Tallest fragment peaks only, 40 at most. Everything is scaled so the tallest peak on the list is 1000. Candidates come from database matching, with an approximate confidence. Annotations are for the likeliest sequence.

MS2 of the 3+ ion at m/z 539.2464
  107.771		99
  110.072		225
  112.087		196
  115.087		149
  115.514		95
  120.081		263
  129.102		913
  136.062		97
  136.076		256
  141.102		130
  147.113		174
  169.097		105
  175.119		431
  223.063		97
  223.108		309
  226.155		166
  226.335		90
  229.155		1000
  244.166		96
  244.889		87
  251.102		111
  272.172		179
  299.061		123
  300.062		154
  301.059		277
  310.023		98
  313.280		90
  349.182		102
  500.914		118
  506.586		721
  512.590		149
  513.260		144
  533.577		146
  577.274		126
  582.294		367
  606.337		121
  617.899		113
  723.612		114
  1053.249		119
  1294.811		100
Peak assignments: no ion series assigned
Proposed peptide: no confident match

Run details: This one is from Homo sapiens. The instrument used was Q Exactive HF.